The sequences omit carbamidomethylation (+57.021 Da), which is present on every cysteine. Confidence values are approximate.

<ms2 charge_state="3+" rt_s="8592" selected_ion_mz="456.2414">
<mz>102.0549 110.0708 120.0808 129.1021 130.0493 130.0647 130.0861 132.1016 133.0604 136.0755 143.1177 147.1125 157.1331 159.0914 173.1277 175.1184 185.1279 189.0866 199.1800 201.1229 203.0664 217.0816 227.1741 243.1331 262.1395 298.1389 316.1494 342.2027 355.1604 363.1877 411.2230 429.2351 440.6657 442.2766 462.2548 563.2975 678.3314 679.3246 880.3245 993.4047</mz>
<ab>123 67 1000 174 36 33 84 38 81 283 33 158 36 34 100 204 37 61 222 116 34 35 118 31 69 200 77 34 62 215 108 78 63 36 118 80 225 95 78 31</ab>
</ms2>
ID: IIDSLFN[Deamidated]TVTDK - confident
Precursor mass error: -0.3 ppm; Backbone bonds with an ion: 9 of 11; Source protein: UDP-glucose 6-dehydrogenase (UGDH, O60701); Residues: 318-329; Precursor neutral mass: 1365.702 Da; Order taken from the database: L5-F6
Annotated peaks:
120.0808	Imm-F
129.1021	y1-H2O
130.0861	y1-NH3
147.1125	y1
173.1277	internal-SL-CO
189.0866	internal-N[Deamidated]T-CO
199.1800	a2
201.1229	internal-SL
203.0664	internal-DS
217.0816	internal-N[Deamidated]T
227.1741	b2
262.1395	y2
298.1389	internal-IDS-H2O
316.1494	internal-IDS
342.2027	b3
363.1877	y3
411.2230	b4-H2O
429.2351	b4
462.2548	y4
563.2975	y5
678.3314	y6

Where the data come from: The biological material was derived from Homo sapiens. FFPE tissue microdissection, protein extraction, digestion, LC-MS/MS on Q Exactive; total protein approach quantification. Experimental condition: material: colorectal tissue, microdissected cells (FFPE); clinical group: normal mucosa. The digestion used trypsin. Fragmentation used: HCD.